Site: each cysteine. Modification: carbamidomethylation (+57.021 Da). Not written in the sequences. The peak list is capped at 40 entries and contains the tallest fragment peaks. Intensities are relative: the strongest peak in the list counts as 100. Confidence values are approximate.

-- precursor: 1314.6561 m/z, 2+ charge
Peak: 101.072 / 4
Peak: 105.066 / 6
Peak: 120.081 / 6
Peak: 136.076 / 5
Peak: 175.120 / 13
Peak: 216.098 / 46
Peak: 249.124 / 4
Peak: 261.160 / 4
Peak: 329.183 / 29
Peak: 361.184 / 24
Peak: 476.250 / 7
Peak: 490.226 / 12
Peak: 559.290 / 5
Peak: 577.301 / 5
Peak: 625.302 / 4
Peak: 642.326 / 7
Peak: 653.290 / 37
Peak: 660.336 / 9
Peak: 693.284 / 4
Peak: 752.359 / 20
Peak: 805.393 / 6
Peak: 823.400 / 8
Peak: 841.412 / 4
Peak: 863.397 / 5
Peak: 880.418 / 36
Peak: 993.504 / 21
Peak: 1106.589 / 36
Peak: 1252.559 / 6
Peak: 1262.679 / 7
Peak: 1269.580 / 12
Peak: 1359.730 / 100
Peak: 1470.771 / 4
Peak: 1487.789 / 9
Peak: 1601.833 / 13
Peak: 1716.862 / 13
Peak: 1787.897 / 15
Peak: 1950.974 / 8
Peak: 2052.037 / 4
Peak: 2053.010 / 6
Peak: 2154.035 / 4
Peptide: SQIFTTYADNQPGVLIQVYEGER, probability 99%
Chemical formula: C117H178N30O39
Precursor mass error: +4.1 ppm
Backbone bonds with an ion: 19 of 22
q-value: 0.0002
Annotated peaks: 175.120: y1; 361.184: y3; 490.226: y4; 653.290: y5; 752.359: y6; 880.418: y7; 993.504: y8; 1106.589: y9; 1262.679: y11; 1359.730: y12; 1487.789: y13; 1601.833: y14; 1716.862: y15; 1787.897: y16; 1950.974: y17; 216.098: b2; 329.183: b3; 476.250: b4; 577.301: b5; 841.412: b7; 1269.580: b11; 863.397: y7-NH3; 1470.771: y13-NH3; 559.290: b5-H2O; 660.336: b6-H2O; 823.400: b7-H2O; 1252.559: b11-NH3; 249.124: internal-FT; 261.160: internal-IF; 101.072: imm. Q; 120.081: imm. F; 136.076: imm. Y

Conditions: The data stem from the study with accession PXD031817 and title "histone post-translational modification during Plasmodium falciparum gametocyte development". The material is from Plasmodium falciparum 3D7. Recorded for this sample: strain: 3D7; material: gametocytes; extract: acid-extracted histones, in-gel digest. Proteins were cut into peptides with trypsin. Instrument: Q Exactive Plus.